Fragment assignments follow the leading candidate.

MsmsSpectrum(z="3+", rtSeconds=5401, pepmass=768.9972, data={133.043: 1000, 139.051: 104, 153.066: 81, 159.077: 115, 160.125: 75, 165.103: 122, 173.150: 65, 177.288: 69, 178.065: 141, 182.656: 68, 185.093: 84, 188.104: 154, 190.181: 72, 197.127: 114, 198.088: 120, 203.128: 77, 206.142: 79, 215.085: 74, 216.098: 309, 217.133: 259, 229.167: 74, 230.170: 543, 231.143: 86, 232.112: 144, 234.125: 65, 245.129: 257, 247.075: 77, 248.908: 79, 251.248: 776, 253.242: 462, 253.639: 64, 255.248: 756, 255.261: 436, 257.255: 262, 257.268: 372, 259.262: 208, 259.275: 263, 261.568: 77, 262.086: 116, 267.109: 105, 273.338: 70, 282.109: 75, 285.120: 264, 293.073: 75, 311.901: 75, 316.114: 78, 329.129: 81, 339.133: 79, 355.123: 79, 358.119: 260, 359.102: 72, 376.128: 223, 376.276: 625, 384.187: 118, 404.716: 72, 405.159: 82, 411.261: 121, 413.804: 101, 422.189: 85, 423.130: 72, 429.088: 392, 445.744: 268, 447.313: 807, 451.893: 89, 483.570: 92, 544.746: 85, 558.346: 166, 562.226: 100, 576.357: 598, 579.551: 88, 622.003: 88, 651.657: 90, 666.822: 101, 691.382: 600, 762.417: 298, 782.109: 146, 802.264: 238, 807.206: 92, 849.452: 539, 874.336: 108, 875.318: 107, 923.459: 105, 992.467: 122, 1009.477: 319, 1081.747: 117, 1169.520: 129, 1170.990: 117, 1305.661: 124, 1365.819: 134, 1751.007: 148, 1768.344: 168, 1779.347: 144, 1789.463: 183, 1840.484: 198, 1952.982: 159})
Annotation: 376.276 y1; 447.313 y2; 576.357 y3; 691.382 y4; 762.417 y5; 849.452 y6; 1009.477 y7; 1169.520 y8; 216.098 b2; 376.128 b3; 562.226 b5; 558.346 y3-H2O; 198.088 b2-H2O; 358.119 b3-H2O; 359.102 b3-NH3; 874.336 b9-H2O; 875.318 b9-NH3; 188.104 a2; 316.114 int. ADE; 405.159 int. PFC(cam); 133.043 immonium C(cam); 230.170 whole tag
Possible sequences:
* NTC(cam)VSAGDSPFC(cam)C(cam)SADEAK(tmt) (0.99)
Mods: carbamidomethylation on C3, carbamidomethylation on C12, carbamidomethylation on C13 and a TMT 6/10/11-plex tag on K19; Chemical formula: C89[13C]4H146N25[15N]O36S3; Monoisotopic mass: 2303.9660 Da; Matched intensity: 39%; Bond coverage: 11 of 18; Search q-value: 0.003; Protein's organism: Cyprinodon variegatus; Observed mass: 2303.970 Da; Order taken from the database: N1-T2, V4-S5, A6-F11

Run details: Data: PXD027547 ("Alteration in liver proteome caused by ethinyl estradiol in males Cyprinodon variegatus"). Material from Cyprinodon variegatus was analysed. Experimental condition: run type: fraction series; material: liver; sex: male; TMT mix: 5 ethinyl estradiol 100 ng/L pools and 5 solvent control (DMSO) pools; time: 7 days exposure. The proteins underwent trypsin digestion. The instrument was LTQ Orbitrap Elite.